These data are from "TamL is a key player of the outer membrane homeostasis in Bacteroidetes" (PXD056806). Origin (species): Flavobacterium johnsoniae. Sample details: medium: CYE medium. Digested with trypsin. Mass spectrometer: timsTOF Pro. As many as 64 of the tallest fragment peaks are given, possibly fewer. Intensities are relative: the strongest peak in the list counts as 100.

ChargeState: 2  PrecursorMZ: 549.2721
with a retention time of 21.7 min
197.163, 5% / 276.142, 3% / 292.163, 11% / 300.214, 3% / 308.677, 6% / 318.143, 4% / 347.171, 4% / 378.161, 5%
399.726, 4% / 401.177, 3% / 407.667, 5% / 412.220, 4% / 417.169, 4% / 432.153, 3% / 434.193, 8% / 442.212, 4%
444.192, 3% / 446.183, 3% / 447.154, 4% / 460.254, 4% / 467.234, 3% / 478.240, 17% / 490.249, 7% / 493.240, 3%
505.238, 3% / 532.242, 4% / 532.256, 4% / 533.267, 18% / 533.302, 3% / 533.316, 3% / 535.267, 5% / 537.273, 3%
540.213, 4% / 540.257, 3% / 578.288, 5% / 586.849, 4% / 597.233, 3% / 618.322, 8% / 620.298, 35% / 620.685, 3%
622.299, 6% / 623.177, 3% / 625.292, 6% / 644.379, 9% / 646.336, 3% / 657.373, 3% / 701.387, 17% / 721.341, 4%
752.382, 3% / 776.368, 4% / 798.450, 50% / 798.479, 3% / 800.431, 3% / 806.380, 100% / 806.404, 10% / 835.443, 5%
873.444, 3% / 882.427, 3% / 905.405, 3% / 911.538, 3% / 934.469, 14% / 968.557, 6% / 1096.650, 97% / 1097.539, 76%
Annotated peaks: y3 +GDR at 347.171; y4 +S at 434.193; y5 +V at 533.267; y6 +S at 620.298; y7 +W at 806.380; y8 +K at 934.469; b2 +YK at 292.163; b3 +W at 478.240; y4-NH3 at 417.169; b5-H2O at 646.336; b8-H2O at 905.405; parent-H2O^2 at 540.257; parent at 1097.539
Candidate peptides:
1. YKWSVSGDR	0.99
Modified residues: none
Calculated monoisotopic mass: 1096.5302 Da
Cleavages seen: 6 of 8
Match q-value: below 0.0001
Organism: Flavobacterium johnsoniae
Measured neutral mass: 1096.530 Da